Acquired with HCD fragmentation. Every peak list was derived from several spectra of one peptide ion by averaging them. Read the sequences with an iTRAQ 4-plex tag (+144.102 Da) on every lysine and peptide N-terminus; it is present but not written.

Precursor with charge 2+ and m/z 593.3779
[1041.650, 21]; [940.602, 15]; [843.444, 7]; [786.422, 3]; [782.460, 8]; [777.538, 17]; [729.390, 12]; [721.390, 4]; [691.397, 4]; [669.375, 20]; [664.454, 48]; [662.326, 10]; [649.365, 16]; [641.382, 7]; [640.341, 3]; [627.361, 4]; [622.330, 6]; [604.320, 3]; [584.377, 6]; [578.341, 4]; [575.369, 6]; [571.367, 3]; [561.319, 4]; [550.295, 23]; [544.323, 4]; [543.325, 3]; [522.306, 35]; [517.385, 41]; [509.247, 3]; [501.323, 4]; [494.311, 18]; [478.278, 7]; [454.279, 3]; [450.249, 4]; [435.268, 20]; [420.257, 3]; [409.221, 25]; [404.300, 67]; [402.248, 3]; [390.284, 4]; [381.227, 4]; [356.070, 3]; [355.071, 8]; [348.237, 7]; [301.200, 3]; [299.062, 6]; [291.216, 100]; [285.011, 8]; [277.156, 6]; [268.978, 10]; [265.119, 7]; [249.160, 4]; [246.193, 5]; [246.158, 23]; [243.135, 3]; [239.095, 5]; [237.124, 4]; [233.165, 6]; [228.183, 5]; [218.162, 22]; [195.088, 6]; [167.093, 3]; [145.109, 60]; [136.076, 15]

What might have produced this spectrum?
TYLFLLK
Estimated confidence: high
Next best: none

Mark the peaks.
imm Y (136.08), tag ion (145.11), a1 (218.16), b1 (246.16), YL-CO internal (249.16), YL internal (277.16), y1 (291.22), a2 (381.23), y2 (404.30), b2 (409.22), a3 (494.31), y3 (517.39), b3 (522.31), precursor-H2O^2 (584.38), a4 (641.38), y4 (664.45), b4 (669.38), y5 (777.54), b5 (782.46), y6 (940.60)

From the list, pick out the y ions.
y1, y2, y3, y4, y5 and y6.

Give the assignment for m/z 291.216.
You are looking at y1 at m/z 291.216, which corresponds to the last residue (K), charge 1+.

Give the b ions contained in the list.
b1, b2, b3, b4 and b5.